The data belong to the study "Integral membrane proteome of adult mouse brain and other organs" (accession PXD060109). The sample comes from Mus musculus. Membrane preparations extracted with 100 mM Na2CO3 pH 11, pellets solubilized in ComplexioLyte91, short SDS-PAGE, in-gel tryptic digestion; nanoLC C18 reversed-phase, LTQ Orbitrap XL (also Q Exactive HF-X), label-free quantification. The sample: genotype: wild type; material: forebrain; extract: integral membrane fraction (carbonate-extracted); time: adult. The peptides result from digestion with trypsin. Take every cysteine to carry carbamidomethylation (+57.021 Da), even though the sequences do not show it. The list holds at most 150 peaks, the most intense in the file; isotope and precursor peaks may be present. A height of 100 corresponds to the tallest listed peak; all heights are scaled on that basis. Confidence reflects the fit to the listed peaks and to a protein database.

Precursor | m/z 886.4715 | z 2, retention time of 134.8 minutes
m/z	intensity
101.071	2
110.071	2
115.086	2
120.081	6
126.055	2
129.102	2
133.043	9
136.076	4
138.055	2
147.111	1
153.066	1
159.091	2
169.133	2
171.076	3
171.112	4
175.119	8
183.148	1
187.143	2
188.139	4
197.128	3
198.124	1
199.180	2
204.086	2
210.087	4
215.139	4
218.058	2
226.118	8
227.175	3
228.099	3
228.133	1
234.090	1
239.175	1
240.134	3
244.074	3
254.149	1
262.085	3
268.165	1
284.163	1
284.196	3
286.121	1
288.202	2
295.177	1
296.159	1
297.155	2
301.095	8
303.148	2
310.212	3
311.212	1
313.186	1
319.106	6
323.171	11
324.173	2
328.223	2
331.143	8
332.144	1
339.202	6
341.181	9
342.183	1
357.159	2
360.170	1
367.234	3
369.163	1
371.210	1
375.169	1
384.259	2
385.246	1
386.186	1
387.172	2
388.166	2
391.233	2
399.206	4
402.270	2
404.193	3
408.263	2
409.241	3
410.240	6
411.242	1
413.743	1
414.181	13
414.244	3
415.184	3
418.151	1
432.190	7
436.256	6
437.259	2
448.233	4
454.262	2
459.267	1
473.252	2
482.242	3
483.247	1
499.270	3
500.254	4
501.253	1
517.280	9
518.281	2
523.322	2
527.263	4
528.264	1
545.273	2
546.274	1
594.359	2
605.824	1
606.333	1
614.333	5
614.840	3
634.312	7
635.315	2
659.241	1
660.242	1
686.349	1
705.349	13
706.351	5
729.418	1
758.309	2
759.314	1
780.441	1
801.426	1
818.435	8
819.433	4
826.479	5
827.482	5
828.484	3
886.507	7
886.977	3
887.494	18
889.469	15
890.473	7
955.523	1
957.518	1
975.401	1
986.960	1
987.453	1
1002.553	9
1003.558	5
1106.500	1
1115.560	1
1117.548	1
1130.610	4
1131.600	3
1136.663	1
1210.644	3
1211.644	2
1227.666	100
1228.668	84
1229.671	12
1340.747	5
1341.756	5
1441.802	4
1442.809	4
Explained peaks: y1 175.119 | y2 288.202 | y3 448.233 | y4 634.312 | y5 705.349 | y6 818.435 | y7 889.469 | y8 1002.553 | y9 1130.610 | y10 1227.666 | y10^2 614.333 | y11 1340.747 | y12 1441.802 | b2 171.112 | b3 331.143 | b4 432.190 | b5 545.273 | y10-17 1210.644 | y10-17^2 605.824 | b4-18 414.181 | b5-18 527.263 | a3 303.148 | a4 404.193 | a5 517.280 | internal-TL-28 187.143 | internal-TL-18 197.128 | internal-PQ-28 198.124 | internal-TL 215.139 | internal-GC 218.058 | internal-PQ 226.118 | internal-CT-28 234.090 | internal-CT-18 244.074 | internal-CT 262.085 | internal-GCT-18 301.095 | internal-QLA 313.186 | internal-GCT 319.106 | internal-LPQ 339.202 | internal-CTL-18 357.159 | internal-IAW 371.210 | internal-CTL 375.169 | internal-PQLA 410.240 | internal-AWC 418.151 | internal-PQLAI 523.322 | internal-PQLAIA 594.359 | Imm-Q 101.071 | Imm-C(cam) 133.043 | Imm-W 159.091 | b3 iso1 332.144 | internal-PQLA iso1 411.242 | b4-18 iso1 415.184 | a5 iso1 518.281 | b5-18 iso1 528.264 | b5 iso1 546.274 | y10^2 iso1 614.840 | y4 iso1 635.315 | y5 iso1 706.351 | y6 iso1 819.433 | y7 iso1 890.473 | y8 iso1 1003.558 | y10-17 iso1 1211.644 | y10 iso1 1228.668 | y10 iso2 1229.671 | y11 iso1 1341.756 | y12 iso1 1442.809
Peptide call: LGCTLPQLAIAWCLR
Chance of being right: 0.99
Mods: only the fixed ones | Elemental formula: C79H130N22O20S2 | Monoisotopic mass: 1770.9273 Da | Precursor error: +0.6 ppm | Cleavages seen: 13 of 14 | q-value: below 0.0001 | Taxon: Mus musculus | Neutral mass: 1770.928 Da | Residues the ladder does not order: L1-G2
Likely co-fragmented peptide: HGGEDYVFSLLTGYCEPPTGVSLR (3+), giving b6 659.241 | b7 758.309 | y8 826.479 | y9 955.523